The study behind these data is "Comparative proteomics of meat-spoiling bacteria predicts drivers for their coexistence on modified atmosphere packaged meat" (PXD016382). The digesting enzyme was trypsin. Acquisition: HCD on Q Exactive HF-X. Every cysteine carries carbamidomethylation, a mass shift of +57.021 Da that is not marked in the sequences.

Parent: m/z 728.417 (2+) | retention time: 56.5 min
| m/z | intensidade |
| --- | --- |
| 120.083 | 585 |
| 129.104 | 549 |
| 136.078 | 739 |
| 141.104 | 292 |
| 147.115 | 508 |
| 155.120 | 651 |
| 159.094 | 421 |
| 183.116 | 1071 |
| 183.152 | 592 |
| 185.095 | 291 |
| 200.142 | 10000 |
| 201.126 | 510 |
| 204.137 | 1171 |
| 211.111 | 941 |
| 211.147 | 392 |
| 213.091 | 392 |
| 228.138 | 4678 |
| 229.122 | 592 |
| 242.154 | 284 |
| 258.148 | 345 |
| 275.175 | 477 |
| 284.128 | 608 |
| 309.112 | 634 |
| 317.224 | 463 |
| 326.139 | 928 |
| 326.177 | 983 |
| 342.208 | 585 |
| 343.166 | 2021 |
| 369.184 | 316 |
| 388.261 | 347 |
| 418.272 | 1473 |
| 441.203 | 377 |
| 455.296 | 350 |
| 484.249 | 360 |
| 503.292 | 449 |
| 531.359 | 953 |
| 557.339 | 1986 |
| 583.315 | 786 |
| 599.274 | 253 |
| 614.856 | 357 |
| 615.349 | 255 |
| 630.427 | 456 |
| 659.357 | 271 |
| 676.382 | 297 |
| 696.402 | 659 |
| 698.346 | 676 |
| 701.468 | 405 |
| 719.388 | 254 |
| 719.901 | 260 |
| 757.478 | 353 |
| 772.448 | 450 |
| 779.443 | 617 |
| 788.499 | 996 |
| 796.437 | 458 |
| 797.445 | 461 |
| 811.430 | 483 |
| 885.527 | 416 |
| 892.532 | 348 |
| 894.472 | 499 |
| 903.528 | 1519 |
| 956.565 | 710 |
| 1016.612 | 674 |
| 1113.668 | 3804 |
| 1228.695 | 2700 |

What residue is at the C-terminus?
Lysine, i.e. K.

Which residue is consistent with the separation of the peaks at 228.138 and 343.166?
The gap equals 115.028 and corresponds to aspartate (D), which has a residue mass of 115.027.

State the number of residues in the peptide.
Number of residues: 14.

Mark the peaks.
147.115 y1+, 204.137 y2+, 317.224 y3+, 418.272 y4+, 531.359 y5+, 630.427 y6+, 701.468 y7+, 788.499 y8+, 903.528 y9+, 1016.612 y10+, 1113.668 y11+, 557.339 y11++, 1228.695 y12+, 614.856 y12++, 228.138 b2+, 343.166 b3+, 129.104 y1-H2O+, 211.111 b2-NH3+, 326.139 b3-NH3+, 200.142 a2+, 719.901 precursor-NH3++, 183.152 int. PL-CO, 185.095 int. DP-CO, 201.126 int. ID-CO, 211.147 int. PL, 213.091 int. DP, 229.122 int. ID, 258.148 int. SAV, 326.177 int. IDP, 441.203 int. DPLD, 484.249 int. PLDSA, 583.315 int. PLDSAV

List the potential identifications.
- NIDPLDSAVITIGK: 99%

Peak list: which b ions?
b2 and b3.

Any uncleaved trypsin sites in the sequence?
No missed sites.

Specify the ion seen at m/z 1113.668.
m/z 1113.668: y11+, the last 11 residues (PLDSAVITIGK), charge 1+.

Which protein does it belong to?
N-acetyldiaminopimelate deacetylase (CNY62_08965, A0A1D2LED5, Brochothrix thermosphacta), residues 216 to 229; number of other genes with the same peptide: 1.